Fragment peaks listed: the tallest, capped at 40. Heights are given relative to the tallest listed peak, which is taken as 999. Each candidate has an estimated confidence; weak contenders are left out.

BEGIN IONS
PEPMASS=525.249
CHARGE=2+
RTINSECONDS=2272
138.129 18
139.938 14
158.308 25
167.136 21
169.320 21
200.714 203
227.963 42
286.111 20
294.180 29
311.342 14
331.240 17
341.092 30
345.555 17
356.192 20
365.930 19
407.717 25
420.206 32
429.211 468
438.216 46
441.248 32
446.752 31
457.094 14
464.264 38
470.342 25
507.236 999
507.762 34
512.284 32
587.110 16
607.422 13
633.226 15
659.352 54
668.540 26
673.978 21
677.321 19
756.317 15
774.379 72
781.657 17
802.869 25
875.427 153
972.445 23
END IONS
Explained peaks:
mz,ion
429.211,y7-H2O++
875.427,y7+
774.379,y6+
659.352,y5+
438.216,y7++
512.284,y4+
441.248,y3+
294.180,y2+
756.317,b7+
Top candidate: SSTDFAFFK, probability 99%
PTMs: none
Intensity explained: 33%
Bond coverage: 6 of 8
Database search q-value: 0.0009
Order taken from the database: F8-K9

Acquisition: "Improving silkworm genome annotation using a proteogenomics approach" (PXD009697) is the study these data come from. This sample is of Bombyx mori origin. Cleaved with trypsin. Acquired on LTQ Orbitrap.